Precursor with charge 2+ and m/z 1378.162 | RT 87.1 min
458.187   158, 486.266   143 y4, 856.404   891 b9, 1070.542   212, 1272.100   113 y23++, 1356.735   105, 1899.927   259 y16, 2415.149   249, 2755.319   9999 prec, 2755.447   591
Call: VIEGPSSADPPC[Carbamidomethyl]LSYLYYSAVDPVR - low, 60%
Precursor neutral mass: 2754.309 Da

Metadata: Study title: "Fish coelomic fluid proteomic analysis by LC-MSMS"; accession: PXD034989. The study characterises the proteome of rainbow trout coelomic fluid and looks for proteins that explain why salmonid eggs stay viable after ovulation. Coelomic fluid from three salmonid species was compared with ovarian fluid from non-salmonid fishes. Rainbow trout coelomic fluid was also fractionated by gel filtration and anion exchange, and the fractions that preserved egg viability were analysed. Whole fluids stacked on NuPAGE gel and in-gel trypsin digested; HPLC fractions digested in solution. nanoLC on Aurora C18 column with 120 min (fluids) or 40 min (fractions) gradient, timsTOF Pro PASEF DDA. Proteolysis was carried out with trypsin. Measured on timsTOF Pro.